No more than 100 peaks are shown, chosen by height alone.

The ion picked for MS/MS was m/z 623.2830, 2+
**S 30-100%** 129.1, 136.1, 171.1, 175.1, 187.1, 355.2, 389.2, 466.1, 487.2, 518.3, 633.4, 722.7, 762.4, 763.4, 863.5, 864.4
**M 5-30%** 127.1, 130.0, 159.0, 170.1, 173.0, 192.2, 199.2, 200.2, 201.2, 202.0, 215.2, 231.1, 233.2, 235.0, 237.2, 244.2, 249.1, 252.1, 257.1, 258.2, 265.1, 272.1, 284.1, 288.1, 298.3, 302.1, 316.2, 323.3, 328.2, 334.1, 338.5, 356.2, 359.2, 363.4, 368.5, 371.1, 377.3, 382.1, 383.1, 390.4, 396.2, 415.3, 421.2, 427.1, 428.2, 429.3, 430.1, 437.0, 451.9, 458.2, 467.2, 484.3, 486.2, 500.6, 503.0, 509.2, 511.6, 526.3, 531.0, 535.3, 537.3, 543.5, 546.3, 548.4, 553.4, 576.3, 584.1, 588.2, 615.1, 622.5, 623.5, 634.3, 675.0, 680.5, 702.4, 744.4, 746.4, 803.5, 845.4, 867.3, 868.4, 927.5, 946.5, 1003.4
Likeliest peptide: [Gln->pyro-Glu]-QGDVTEDETIR (0.99)
PTMs: cyclisation to pyroglutamate on the N-terminus
Mass error: -0.5 ppm
Intensity explained: 26%
Peak assignments:
  175.1 y1
  389.2 y3
  518.3 y4
  633.4 y5
  762.4 y6
  863.5 y7
  284.1 b3
  484.3 b5
  355.2 a4
  634.3 y5 13C
  763.4 y6 13C
  864.4 y7 13C

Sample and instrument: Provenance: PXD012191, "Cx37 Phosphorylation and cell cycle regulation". Origin (species): Mus musculus. Conditions of this sample: strain: iRin37-WT (rat insulinoma cell line); material: cells, immunoprecipitated Cx37 gel band; genotype: doxycycline-inducible wild type Cx37; time: 24 h doxycycline induction; extract: Cx37 immunoprecipitation, in-gel trypsin digest. MS used: Orbitrap Fusion Lumos. Fragment tolerance: 0.5 m/z.